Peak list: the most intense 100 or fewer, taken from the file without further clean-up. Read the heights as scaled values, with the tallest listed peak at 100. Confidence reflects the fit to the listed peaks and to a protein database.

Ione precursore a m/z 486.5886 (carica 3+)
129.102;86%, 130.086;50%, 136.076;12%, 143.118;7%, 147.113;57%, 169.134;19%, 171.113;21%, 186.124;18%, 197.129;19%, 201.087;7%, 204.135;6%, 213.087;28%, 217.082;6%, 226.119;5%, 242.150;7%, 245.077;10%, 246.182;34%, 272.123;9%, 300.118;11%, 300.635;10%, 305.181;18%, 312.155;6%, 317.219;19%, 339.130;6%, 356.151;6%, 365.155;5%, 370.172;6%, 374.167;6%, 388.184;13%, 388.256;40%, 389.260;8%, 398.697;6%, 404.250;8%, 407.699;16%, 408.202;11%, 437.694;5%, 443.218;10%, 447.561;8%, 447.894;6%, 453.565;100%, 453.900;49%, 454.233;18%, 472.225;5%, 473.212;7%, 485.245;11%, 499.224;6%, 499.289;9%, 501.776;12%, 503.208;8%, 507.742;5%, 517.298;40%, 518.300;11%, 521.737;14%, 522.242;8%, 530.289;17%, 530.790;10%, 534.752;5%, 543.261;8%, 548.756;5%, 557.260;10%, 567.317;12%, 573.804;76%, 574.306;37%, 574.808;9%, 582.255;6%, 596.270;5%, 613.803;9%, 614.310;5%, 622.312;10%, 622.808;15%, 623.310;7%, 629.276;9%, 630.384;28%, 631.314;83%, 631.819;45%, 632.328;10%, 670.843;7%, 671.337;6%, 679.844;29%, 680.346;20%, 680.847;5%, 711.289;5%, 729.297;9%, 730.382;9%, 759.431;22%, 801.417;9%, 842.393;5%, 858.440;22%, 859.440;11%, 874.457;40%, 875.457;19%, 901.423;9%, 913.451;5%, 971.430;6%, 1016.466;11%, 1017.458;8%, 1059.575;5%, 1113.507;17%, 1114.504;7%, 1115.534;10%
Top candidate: VPN[Deamidated]SGKDEIEAAVK - secure
Mods: deamidation on N3 | Elemental formula: C62H104N16O24 | Precursor mass error: +2.1 ppm | Share of listed intensity explained: 73% | Bonds covered: 13 of 13 | Protein match: 2-aminomuconic semialdehyde dehydrogenase (ALDH8A1, Q9H2A2) | Protein's organism: Homo sapiens | Measured neutral mass: 1456.744 Da | Stretches of unproven order: none
Assignments:
m/z 129.102: y1-H2O
m/z 130.086: y1-NH3
m/z 143.118: internal-AV-CO
m/z 147.113: y1
m/z 169.134: a2
m/z 171.113: internal-AV
m/z 186.124: internal-GK
m/z 197.129: b2
m/z 201.087: internal-EA
m/z 213.087: internal-PN[Deamidated]
m/z 217.082: internal-DE-CO
m/z 242.150: internal-AAV
m/z 245.077: internal-DE
m/z 246.182: y2
m/z 272.123: internal-EAA
m/z 300.118: internal-PN[Deamidated]S
m/z 312.155: b3
m/z 317.219: y3
m/z 388.184: internal-N[Deamidated]SGK
m/z 388.256: y4
m/z 389.260: y4 isotope
m/z 453.565: y13+++
m/z 453.900: y13+++ isotope
m/z 454.233: y13+++ 2nd isotope
m/z 499.289: y5-H2O
m/z 501.776: y9++
m/z 517.298: y5
m/z 518.300: y5 isotope
m/z 530.289: y10++
m/z 530.790: y10++ isotope
m/z 573.804: y11++
m/z 574.306: y11++ isotope
m/z 574.808: y11++ 2nd isotope
m/z 622.312: y12-H2O++
m/z 622.808: y12-NH3++
m/z 623.310: y12-NH3++ isotope
m/z 630.384: y6
m/z 631.314: y12++
m/z 631.819: y12++ isotope
m/z 670.843: y13-H2O++
m/z 679.844: y13++
m/z 680.346: y13++ isotope
m/z 680.847: y13++ 2nd isotope
m/z 759.431: y7
m/z 874.457: y8
m/z 875.457: y8 isotope
m/z 1059.575: y10

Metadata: The sample is from Homo sapiens. Enzyme used for proteolysis: trypsin. Precursors were fragmented using HCD.